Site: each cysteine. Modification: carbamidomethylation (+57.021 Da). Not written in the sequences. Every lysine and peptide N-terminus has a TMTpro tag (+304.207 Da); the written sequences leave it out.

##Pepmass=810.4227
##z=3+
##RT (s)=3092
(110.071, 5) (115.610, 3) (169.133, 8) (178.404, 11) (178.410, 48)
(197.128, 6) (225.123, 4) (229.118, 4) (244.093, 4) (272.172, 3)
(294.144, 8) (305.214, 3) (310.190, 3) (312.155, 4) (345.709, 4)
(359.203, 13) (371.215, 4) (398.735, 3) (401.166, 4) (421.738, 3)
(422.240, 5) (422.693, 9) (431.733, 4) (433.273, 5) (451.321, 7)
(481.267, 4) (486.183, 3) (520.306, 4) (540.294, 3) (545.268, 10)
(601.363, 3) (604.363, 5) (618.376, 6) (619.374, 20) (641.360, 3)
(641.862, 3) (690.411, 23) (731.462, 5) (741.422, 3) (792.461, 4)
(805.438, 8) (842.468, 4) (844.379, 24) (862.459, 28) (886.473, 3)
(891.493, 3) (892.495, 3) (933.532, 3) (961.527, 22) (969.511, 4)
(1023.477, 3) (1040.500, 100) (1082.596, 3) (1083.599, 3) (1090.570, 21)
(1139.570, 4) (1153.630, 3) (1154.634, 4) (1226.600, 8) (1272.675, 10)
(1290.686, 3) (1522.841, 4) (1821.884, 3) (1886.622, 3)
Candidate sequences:
1) QSVAN(deam)GVEISVPVPSDADSPR (confidence 0.99)
Modifications: deamidation on N5
Formula: C97[13C]7H170N26[15N]2O38
Calculated mass: 2428.2406 Da
Mass error: +2.3 ppm
Neutral mass: 2428.246 Da
Stretches of unproven order: P12-V13, P14-D16, A17-D18, P20-R21
Fragment matches:
| m/z | ion |
|---|---|
| 272.172 | y(2) |
| 359.203 | y(3) |
| 545.268 | y(5) |
| 844.379 | y(8) |
| 422.693 | y(8)^2+ |
| 1040.500 | y(10) |
| 1139.570 | y(11) |
| 1226.600 | y(12) |
| 433.273 | b(1) |
| 520.306 | b(2) |
| 619.374 | b(3) |
| 690.411 | b(4) |
| 805.438 | b(5) |
| 862.459 | b(6) |
| 961.527 | b(7) |
| 1090.570 | b(8) |
| 1290.686 | b(10) |
| 1023.477 | y(10)-17 |
| 601.363 | b(3)-18 |
| 1272.675 | b(10)-18 |
| 933.532 | a(7) |
| 169.133 | int(VP-28) |
| 197.128 | int(VP) |
| 229.118 | int(VE) |
| 244.093 | int(AN(deam)G) |
| 401.166 | int(N(deam)GVE) |
| 486.183 | int(PSDAD) |
| 305.214 | intact tag |

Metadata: Organism(s): Homo sapiens. Sample conditions: strain: HCT116; material: cell lysate; extract: soluble fraction after 48-58 °C heat gradient; multiplexed treatments: water control, O-acetyl-ADP-ribose, ADP-ribose, nicotinamide, NAD, AMP (1 mM each). The proteins were cleaved with trypsin. Run on Orbitrap Fusion Lumos, fragmented with HCD.